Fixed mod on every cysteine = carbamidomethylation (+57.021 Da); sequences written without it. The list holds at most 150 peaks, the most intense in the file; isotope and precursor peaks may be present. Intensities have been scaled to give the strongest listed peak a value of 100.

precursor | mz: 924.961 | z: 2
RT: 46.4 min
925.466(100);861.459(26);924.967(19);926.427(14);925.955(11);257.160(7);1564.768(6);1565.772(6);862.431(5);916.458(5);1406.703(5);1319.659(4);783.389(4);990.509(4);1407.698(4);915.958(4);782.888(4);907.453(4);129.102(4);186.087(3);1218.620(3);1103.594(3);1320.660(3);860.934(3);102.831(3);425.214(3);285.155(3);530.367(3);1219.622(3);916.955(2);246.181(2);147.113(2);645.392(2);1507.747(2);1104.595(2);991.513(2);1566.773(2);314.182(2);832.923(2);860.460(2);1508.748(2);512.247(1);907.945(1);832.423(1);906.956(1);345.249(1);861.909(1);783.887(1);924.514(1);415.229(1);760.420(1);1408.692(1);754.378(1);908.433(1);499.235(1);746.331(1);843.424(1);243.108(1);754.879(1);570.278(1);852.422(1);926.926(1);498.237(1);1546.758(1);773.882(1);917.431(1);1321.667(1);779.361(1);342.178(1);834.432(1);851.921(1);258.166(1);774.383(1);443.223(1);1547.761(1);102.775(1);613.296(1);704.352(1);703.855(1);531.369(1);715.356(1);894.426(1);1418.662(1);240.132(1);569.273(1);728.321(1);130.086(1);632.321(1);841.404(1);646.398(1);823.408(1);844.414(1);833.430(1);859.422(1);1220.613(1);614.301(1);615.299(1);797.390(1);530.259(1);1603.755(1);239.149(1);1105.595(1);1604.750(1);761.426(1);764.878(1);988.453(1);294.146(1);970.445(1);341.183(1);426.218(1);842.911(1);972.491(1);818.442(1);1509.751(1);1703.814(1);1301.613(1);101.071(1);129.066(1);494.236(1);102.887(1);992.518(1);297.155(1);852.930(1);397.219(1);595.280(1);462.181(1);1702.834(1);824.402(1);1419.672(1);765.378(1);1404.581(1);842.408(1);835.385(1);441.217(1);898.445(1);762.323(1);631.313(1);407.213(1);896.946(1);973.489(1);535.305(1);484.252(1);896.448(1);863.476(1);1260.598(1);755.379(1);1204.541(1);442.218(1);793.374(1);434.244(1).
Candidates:
1) GAGVGTSTDLETDDGKVVK	almost certain
Modifications: none; Theoretical neutral mass: 1847.9113 Da; Matched intensity: 52%; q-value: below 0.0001; Protein match: BACON domain-containing protein (DWX27_11310, A0AAQ0LSH2); Taxon: Bacteroides intestinalis
Interpreted peaks: y1 (147.11), y2 (246.18), y3 (345.25), y5 (530.37), y6 (645.39), y7 (760.42), y8 (861.46), y9 (990.51), y10 (1103.59), y11 (1218.62), y12 (1319.66), y13 (1406.70), y13²⁺ (703.86), y14 (1507.75), y14²⁺ (754.38), y15 (1564.77), y15²⁺ (782.89), y16²⁺ (832.42), y17²⁺ (860.93), y18²⁺ (896.45), b2 (129.07), b3 (186.09), b4 (285.16), b5 (342.18), b6 (443.22), b7 (530.26), b9 (746.33), b10 (859.42), b11 (988.45), b13 (1204.54), b17 (1603.76), y1-H2O (129.10), y1-NH3 (130.09), y9-H2O (972.49), y15-H2O (1546.76), y15-H2O²⁺ (773.88), y17-NH3²⁺ (852.42), b6-H2O (425.21), b7-H2O (512.25), b8-H2O (613.30), b9-H2O (728.32), b10-H2O (841.40), b11-H2O (970.45), b17-H2O²⁺ (793.37), b18-H2O²⁺ (842.91), a2 (101.07), a4 (257.16), a5 (314.18), a6 (415.23), parent-H2O²⁺ (915.96), parent-NH3²⁺ (916.46), parent²⁺ (924.97), a4 isotope (258.17), b6-H2O isotope (426.22), y5 isotope (531.37), b8-H2O isotope (614.30), y6 isotope (646.40), y13²⁺ isotope (704.35), y14²⁺ isotope (754.88), y14²⁺ 2nd isotope (755.38), y7 isotope (761.43), y15-H2O²⁺ isotope (774.38), y15²⁺ isotope (783.39), y15²⁺ 2nd isotope (783.89), y16²⁺ isotope (832.92), y16²⁺ 2nd isotope (833.43), b10-H2O isotope (842.41), y17-NH3²⁺ isotope (852.93), y18²⁺ isotope (896.95), parent-NH3²⁺ isotope (916.96), y9-H2O isotope (973.49), y9 isotope (991.51), y9 2nd isotope (992.52), y10 isotope (1104.60), y10 2nd isotope (1105.60), y11 isotope (1219.62), y12 isotope (1320.66), y12 2nd isotope (1321.67), y13 isotope (1407.70), y13 2nd isotope (1408.69), y14 isotope (1508.75), y14 2nd isotope (1509.75), y15-H2O isotope (1547.76), y15 isotope (1565.77), y15 2nd isotope (1566.77), b17 isotope (1604.75)

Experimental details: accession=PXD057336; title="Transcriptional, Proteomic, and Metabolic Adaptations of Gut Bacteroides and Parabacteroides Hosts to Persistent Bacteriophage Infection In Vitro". enzyme=trypsin. Setup: Orbitrap Exploris 480, HCD.